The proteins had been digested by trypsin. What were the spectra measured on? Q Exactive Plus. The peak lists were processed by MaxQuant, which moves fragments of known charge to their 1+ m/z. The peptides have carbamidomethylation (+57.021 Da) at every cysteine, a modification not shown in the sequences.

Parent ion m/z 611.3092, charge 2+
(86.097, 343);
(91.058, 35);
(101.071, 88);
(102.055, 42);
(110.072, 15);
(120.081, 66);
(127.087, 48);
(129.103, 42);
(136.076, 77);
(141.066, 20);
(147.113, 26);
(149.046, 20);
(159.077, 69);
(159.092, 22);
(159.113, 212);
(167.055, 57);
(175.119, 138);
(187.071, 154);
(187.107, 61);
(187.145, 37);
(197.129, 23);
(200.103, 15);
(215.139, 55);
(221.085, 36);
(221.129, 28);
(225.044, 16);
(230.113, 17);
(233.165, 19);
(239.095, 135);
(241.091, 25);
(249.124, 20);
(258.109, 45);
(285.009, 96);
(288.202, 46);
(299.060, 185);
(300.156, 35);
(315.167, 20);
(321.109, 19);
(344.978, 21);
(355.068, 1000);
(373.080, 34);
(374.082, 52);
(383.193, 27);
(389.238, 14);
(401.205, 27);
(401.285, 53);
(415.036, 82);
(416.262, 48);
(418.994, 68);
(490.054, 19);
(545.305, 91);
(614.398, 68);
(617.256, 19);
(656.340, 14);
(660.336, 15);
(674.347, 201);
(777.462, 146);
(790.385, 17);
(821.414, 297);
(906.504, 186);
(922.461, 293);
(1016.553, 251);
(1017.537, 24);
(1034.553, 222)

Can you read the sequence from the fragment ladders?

The precursor has m/z 611.3092 and charge 2+, which gives a neutral mass of 1220.604 Da.

y series, read from the C-terminus, starting from water plus a proton (19.018):
y1 175.119: +156.101 = R
y2 288.202: +113.083 = L/I
y? 416.262: +128.060 = a gap consistent with Q, or A + G
y? 545.305: +129.043 = E
y? 674.347: +129.042 = E
y? 821.414: +147.067 = F
y? 922.461: +101.047 = T
Delta mass, final y ion to intact peptide (MH+): 299.15 = a gap consistent with L/I + W

b ions: N-terminus first, starting mass one proton (1.007):
b? 187.071: +186.064 = a gap consistent with W, or A + D, or E + G
b? 300.156: +113.085 = L/I
b? 401.205: +101.049 = T

Reading, N- to C-terminus: [186.064]LTFEE[128.060]LR (unresolved stretches are given as masses). I and L are not distinguished.

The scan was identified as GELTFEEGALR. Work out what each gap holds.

186.064: GE, 186.064 by calculation
128.060: GA, 128.059 by calculation
Whole peptide: calculated 1220.604 Da, measured 1220.604.

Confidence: secure, 99%
Labelled peaks:
| m/z | ion |
|---|---|
| 86.097 | Imm-L/I |
| 102.055 | Imm-E |
| 120.081 | Imm-F |
| 159.077 | a2 |
| 175.119 | y1 |
| 187.071 | b2 |
| 258.109 | int EGA |
| 288.202 | y2 |
| 300.156 | b3 |
| 383.193 | b4-H2O |
| 401.205 | b4 |
| 416.262 | y4 |
| 545.305 | y5 |
| 656.340 | y6-H2O |
| 674.347 | y6 |
| 821.414 | y7 |
| 922.461 | y8 |
| 1017.537 | y9-H2O |